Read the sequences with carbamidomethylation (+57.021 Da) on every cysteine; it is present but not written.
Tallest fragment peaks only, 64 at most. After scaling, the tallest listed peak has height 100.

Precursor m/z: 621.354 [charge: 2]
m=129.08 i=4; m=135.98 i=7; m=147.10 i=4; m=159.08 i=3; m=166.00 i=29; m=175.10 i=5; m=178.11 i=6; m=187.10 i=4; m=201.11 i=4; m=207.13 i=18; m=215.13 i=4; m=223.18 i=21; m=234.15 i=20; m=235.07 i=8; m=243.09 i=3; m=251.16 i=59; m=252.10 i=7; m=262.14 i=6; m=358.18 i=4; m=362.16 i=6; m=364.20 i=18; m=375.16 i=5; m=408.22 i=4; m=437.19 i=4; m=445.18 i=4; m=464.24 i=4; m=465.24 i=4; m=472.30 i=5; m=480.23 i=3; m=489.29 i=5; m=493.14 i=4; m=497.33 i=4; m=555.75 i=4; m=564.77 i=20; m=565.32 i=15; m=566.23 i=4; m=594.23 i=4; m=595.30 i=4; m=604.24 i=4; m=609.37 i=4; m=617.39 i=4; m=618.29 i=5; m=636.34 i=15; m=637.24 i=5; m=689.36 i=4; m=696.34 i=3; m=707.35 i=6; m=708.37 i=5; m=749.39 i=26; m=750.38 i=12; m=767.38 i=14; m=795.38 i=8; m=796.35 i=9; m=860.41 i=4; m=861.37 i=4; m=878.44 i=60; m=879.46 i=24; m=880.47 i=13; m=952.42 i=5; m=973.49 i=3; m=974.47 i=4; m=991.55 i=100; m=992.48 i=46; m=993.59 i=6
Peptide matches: {"IHLELFNLSR": "very high, 99%"}
Modifications: none | Chemical formula: C57H92N16O15 | Share of listed intensity explained: 64% | Species: Trichodesmium erythraeum | Precursor neutral mass: 1240.693 Da | Stretches of unproven order: N7-L8
Annotation: 175.10 = y(1), 262.14 = y(2), 489.29 = y(4), 636.34 = y(5), 749.39 = y(6), 878.44 = y(7), 991.55 = y(8), 564.77 = y(9)++, 251.16 = b(2), 364.20 = b(3), 358.18 = y(3)-NH3, 472.30 = y(4)-NH3, 618.29 = y(5)-H2O, 860.41 = y(7)-H2O, 973.49 = y(8)-H2O, 974.47 = y(8)-NH3, 234.15 = b(2)-NH3, 223.18 = a(2), 637.24 = y(5) 13C, 750.38 = y(6) 13C, 879.46 = y(7) 13C, 992.48 = y(8) 13C

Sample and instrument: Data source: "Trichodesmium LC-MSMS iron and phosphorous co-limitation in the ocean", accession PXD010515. Sample source (organism): Trichodesmium erythraeum IMS101. Experimental condition: strain: IMS101. Cleavage enzyme: trypsin. MS/MS acquired on Orbitrap Fusion. MS2 resolution: low (0.5 m/z tolerance).